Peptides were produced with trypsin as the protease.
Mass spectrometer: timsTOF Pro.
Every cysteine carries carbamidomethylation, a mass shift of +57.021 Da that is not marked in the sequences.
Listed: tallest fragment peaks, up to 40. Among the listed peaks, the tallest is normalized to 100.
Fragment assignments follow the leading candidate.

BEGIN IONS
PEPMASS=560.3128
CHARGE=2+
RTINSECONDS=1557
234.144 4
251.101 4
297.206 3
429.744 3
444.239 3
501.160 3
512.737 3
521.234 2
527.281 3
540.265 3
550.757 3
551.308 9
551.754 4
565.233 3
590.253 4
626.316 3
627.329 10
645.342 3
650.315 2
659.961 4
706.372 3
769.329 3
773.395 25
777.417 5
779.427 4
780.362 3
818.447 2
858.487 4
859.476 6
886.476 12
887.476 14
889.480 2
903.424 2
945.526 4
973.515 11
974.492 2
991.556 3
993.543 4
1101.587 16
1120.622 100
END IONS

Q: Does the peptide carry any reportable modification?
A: No reportable modification.

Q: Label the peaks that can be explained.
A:
234.14	y2
551.31	prec-H2O++
626.32	b6
773.40	b7
777.42	y7
858.49	a8
886.48	b8
973.52	b9

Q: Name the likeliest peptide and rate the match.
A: SVRPEGFISK (prob. 0.98)

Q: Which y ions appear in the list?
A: y2 and y7.

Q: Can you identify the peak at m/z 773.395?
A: What appears at m/z 773.395 is b7, namely the first 7 residues (SVRPEGF), charge 1+.

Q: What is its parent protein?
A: Response regulator receiver protein (Fjoh_2083, A5FI58), residues 111 to 120.